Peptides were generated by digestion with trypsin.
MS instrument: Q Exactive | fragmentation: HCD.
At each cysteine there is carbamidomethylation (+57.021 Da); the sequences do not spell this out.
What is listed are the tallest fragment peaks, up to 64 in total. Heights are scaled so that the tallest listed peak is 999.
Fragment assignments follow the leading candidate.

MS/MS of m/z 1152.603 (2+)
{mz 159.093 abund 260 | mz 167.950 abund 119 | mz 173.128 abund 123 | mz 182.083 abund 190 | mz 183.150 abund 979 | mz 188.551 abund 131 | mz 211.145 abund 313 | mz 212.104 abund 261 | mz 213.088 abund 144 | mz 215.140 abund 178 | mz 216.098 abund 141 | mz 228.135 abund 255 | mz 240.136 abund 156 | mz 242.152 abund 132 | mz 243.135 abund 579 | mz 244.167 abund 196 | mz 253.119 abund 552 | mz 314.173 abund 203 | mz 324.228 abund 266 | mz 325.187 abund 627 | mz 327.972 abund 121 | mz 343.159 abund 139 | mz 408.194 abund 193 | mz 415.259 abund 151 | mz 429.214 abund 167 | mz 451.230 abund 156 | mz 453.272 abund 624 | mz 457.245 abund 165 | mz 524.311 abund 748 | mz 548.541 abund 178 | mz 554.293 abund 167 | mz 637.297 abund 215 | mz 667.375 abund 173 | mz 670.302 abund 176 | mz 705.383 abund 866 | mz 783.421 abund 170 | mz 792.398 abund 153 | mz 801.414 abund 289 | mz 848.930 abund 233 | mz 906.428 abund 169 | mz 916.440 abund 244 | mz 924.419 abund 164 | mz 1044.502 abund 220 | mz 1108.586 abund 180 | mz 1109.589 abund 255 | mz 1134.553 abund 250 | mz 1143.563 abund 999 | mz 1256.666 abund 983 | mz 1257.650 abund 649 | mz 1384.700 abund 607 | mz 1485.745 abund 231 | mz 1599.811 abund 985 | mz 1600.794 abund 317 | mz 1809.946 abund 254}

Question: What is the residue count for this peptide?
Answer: Its length is 21 residues.

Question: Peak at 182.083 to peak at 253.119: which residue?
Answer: The two peaks differ by 71.036; this matches alanine (A), residue mass 71.037.

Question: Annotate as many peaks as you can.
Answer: y1 at 182.083, y2 at 253.119, y6 at 705.383, b8 at 801.414, b9 at 916.440, b10 at 1044.502, b11 at 1143.563, b12 at 1256.666, b13 at 1384.700, b14 at 1485.745, b15 at 1599.811, b16^2+ at 848.930, b17 at 1809.946, b2-NH3 at 240.136, int TGG at 216.098, int LEA at 314.173, int PIL at 324.228, int NPI at 325.187, int PILE at 453.272, int IQTN at 457.245, int PILEA at 524.311

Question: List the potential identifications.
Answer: {"KQTGGSLEDQVIQTNPILEAY": 0.99}

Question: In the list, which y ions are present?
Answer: y1, y2 and y6.

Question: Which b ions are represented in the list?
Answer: b8, b9, b10, b11, b12, b13, b14, b15, b16 and b17.